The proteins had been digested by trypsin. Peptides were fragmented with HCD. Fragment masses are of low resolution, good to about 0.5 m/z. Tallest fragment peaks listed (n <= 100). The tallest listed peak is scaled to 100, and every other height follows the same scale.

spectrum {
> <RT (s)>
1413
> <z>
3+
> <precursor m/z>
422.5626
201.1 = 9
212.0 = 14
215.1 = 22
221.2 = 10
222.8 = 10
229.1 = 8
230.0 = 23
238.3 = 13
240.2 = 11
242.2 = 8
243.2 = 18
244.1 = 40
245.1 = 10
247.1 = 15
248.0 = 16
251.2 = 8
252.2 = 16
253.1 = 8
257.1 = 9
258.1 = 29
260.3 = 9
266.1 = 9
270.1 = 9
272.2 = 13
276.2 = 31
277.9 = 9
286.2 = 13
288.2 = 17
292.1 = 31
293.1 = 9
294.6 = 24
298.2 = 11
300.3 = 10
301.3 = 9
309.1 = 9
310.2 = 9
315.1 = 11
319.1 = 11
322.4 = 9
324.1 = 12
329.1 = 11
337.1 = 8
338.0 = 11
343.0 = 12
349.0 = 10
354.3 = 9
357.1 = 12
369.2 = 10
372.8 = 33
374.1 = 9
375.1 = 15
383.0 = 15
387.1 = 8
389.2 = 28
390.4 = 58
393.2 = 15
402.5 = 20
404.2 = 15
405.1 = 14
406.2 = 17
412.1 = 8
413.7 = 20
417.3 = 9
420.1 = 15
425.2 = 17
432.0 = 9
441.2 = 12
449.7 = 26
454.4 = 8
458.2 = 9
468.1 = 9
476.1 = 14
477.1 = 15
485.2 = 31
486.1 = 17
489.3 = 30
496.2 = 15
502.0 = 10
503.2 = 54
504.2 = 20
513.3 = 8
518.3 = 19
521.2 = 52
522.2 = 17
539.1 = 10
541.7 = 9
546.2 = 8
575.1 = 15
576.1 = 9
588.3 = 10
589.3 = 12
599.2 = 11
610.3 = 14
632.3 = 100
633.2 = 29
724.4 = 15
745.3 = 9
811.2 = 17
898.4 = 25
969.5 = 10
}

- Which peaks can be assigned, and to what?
  276.2 = y2, 389.2 = y3, 518.3 = y4, 288.2 = y5++, 632.3 = y6, 745.3 = y7, 292.1 = b2, 420.1 = b3, 521.2 = b4, 258.1 = y2-H2O, 503.2 = b4-H2O, 522.2 = b4 isotope, 633.2 = y6 isotope

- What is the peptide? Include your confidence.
  KYQTLGGEIEK, probability 99%

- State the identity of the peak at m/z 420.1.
  m/z 420.1: b3, the first 3 residues (KYQ), charge 1+.

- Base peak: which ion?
  m/z 632.3 is assigned as y6, that is, the last 6 residues (GGEIEK), charge 1+.

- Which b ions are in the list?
  b2, b3 and b4.